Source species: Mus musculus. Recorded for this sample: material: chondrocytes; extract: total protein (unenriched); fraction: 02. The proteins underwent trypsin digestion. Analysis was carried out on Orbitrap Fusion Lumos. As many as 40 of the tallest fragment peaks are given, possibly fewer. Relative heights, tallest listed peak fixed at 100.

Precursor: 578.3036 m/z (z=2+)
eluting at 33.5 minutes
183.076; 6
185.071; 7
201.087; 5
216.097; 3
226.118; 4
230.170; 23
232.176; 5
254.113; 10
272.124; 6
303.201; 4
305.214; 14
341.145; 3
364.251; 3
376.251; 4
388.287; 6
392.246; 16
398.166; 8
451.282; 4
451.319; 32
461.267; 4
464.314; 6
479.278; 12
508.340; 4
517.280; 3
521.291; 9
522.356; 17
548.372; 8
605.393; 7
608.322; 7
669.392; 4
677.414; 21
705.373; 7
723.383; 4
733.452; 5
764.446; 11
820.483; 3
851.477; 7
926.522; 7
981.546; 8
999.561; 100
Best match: (+42.01)-ASASGAM(+15.99)AK(+304.21)
Probability correct: 99%
Formula: C41[13C]7H83N11[15N]2O17S | Precursor error: +0.0 ppm | Matched intensity: 30% | Protein match: Vesicle-associated membrane protein-associated protein A (Vapa, Q9WV55) | Position in protein: 2-10 | Precursor neutral mass: 1154.593 Da
Fragment ions:
451.319: y1
522.356: y2
305.214: whole tag
254.113: b3-H2O
398.166: b5-H2O
605.393: y3-CH4SO
183.076: b2-H2O
272.124: b3
201.087: b2
733.452: y5-CH4SO
669.392: y3
216.097: internal-ASG
820.483: y6-CH4SO
341.145: b4-H2O